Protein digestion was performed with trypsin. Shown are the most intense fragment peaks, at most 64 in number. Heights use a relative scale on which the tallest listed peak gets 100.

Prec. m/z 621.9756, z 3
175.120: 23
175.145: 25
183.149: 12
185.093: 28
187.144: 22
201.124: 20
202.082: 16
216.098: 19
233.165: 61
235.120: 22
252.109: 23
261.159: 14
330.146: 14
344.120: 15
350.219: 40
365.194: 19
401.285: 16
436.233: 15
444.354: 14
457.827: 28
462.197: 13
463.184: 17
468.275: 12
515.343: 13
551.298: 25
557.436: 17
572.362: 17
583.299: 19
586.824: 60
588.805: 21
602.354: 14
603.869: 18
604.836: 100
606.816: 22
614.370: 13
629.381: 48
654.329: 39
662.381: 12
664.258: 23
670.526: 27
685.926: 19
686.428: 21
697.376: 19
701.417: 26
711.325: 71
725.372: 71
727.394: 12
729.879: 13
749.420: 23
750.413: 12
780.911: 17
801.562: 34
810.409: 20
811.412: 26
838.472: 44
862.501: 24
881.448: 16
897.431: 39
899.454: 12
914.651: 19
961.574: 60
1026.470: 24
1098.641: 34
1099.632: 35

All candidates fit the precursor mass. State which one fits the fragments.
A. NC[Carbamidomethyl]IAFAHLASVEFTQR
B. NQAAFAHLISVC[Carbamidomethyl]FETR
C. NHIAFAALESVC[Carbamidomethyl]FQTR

NHIAFAALESVC[Carbamidomethyl]FQTR, choice C. Matching the b and y ions to the spectrum gives 2 for A, 2 for B and 12 for C.

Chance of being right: 99%
Peak labels:
y1+ 175.12
y4+ 551.30
y5+ 711.33
y7+ 897.43
y8+ 1026.47
b2+ 252.11
b3+ 365.19
b4+ 436.23
b5+ 583.30
b6+ 654.33
b7+ 725.37
b8+ 838.47
a7+ 697.38